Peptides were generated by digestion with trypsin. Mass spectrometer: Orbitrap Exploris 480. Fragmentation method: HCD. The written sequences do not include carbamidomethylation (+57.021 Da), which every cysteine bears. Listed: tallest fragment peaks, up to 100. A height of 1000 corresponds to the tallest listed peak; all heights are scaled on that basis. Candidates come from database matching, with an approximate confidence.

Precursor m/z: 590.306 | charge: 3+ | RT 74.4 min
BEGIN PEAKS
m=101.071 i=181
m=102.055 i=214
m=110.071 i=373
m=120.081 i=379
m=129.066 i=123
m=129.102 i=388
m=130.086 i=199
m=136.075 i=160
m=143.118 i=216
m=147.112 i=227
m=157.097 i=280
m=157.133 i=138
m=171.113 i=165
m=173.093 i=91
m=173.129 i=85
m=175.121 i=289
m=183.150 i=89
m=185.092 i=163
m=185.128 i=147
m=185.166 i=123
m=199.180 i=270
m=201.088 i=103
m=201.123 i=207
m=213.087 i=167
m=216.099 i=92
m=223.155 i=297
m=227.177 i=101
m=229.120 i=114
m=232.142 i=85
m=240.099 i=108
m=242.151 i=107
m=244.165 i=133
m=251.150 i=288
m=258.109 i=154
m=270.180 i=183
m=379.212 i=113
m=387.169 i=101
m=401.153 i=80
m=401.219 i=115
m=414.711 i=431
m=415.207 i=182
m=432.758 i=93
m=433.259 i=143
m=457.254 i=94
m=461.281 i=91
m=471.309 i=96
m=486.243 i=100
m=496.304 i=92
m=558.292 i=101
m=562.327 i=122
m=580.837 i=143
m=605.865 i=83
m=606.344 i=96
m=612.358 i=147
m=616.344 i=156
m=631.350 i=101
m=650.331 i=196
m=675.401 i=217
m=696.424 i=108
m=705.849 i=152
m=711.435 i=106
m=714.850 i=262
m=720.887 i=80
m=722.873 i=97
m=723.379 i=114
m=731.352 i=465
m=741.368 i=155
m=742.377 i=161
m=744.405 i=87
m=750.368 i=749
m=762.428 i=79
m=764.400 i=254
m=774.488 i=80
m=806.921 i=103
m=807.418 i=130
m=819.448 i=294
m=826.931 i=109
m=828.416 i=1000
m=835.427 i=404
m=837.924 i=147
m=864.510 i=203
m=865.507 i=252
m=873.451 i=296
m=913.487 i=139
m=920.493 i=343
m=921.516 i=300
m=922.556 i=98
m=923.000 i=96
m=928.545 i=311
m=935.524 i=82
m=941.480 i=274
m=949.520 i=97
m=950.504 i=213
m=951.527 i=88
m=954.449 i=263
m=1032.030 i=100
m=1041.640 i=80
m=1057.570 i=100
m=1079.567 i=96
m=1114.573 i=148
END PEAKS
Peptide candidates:
1. VGIAENAGHTGGVNIFGR: high
Modifications: none
Molecular formula: C76H121N25O24
Calculated mass: 1767.9016 Da
Explained intensity: 31%
Backbone bonds with an ion: 14 of 17
Precursor neutral mass: 1767.896 Da
Residues the ladder does not order: N6-A7, G12-V13, N14-I15
Ions assigned: {"175.12": "y1", "232.14": "y2", "379.21": "y3", "606.34": "y5", "762.43": "y7", "819.45": "y8", "920.49": "y9", "1057.57": "y10", "1114.57": "y11", "650.33": "y13++", "714.85": "y14++", "750.37": "y15++", "806.92": "y16++", "835.43": "y17++", "157.10": "b2", "270.18": "b3", "705.85": "y14-H2O++", "741.37": "y15-H2O++", "129.10": "a2", "216.10": "int TGG", "242.15": "int GIA", "102.06": "immonium E", "110.07": "immonium H", "120.08": "immonium F", "807.42": "y16++ isotope"}